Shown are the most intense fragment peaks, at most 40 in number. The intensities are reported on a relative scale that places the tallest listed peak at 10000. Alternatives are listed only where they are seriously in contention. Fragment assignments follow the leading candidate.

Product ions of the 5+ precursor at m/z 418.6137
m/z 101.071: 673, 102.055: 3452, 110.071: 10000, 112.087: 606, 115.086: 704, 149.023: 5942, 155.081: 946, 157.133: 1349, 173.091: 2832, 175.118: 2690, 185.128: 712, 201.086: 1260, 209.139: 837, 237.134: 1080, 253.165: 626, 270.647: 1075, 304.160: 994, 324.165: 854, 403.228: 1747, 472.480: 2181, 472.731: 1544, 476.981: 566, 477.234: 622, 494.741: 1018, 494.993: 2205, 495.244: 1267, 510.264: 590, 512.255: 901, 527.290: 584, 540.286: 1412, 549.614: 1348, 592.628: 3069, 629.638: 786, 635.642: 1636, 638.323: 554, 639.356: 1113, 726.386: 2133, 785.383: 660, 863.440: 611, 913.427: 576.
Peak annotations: {"Q immonium": 101.071, "E immonium": 102.055, "H immonium": 110.071, "R-NH3 immonium": 112.087, "a2+": 157.133, "int(AE-CO)": 173.091, "y1+": 175.118, "b2+": 185.128, "int(AE)": 201.086, "int(VH-CO)": 209.139, "int(VH)": 237.134, "y4++": 270.647, "y2+": 304.160, "int(HSV)": 324.165, "y3+": 403.228, "int(ELRQ)": 527.290, "y4+": 540.286, "y13+++": 549.614, "y14+++": 592.628, "y15+++": 635.642, "y5+": 639.356, "y6+": 726.386, "y7+": 863.440}
Top candidate: LAEELRQEQEHSVHVER, high
PTMs: none
Chemical formula: C87H141N29O31
Share of listed intensity explained: 66%
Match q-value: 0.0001
Protein's organism: Brugia malayi
Precursor neutral mass: 2088.032 Da

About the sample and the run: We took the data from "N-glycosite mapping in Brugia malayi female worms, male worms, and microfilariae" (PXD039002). Organism of origin: Brugia malayi. Experimental condition: material: whole worms; time: adult male; treatment: PNGase F deglycosylation in 18O water; extract: total tryptic peptides (no enrichment). Proteolytic enzyme: trypsin. What were the spectra measured on? Q Exactive.